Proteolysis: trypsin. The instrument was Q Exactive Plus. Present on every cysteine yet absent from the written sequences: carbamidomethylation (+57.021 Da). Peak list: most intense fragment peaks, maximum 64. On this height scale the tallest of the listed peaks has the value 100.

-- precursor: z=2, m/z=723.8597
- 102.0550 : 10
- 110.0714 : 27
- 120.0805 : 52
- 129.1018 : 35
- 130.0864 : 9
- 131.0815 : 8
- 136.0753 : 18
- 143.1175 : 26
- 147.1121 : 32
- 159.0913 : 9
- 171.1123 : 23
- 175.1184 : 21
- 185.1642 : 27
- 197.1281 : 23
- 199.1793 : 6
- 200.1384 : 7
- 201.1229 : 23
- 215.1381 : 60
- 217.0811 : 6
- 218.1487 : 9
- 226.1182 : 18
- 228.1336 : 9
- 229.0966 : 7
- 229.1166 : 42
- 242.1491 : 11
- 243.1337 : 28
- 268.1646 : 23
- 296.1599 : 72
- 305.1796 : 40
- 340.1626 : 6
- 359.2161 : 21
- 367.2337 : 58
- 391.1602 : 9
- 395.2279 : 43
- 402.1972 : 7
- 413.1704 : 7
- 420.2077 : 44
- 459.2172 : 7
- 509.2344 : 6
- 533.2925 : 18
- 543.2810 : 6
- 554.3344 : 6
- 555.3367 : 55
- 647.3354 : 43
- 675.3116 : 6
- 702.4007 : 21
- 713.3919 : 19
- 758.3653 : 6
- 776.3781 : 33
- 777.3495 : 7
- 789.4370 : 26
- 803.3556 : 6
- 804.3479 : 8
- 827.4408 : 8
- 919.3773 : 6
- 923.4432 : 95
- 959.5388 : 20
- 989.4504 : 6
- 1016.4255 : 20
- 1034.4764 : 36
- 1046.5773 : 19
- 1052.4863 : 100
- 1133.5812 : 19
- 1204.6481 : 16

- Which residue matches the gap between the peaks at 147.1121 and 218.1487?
  Subtraction gives 71.0366, which matches the residue mass of alanine (A) (71.0371).

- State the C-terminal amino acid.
  K = lysine.

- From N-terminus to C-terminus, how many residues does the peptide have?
  Its length is 13 residues.

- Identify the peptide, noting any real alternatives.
  (-17.03)-QALVEFENIDSAK
Certainty: confident, 99%
Not ruled out: n/a

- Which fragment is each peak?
  y1 = 147.1121, y2 = 218.1487, y3 = 305.1796, y4 = 420.2077, y5 = 533.2925, y6 = 647.3354, y7 = 776.3781, y8 = 923.4432, y9 = 1052.4863, b3 = 296.1599, b4 = 395.2279, y1-H2O = 129.1018, y1-NH3 = 130.0864, y2-H2O = 200.1384, y2-NH3 = 201.1229, y4-H2O = 402.1972, y7-H2O = 758.3653, y9-H2O = 1034.4764, a3 = 268.1646, a4 = 367.2337, NI internal = 228.1336, VE internal = 229.1166, FEN internal = 391.1602, imm(E) = 102.0550, imm(F) = 120.0805

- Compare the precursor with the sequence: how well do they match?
  m/z calculated: 723.8592. Resulting error: +0.7 ppm.

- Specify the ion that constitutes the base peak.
  For m/z 1052.4863, the assignment is y9: the last 9 residues (EFENIDSAK), charge 1+.

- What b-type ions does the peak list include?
  b3 and b4.

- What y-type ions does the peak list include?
  y1, y2, y3, y4, y5, y6, y7, y8 and y9.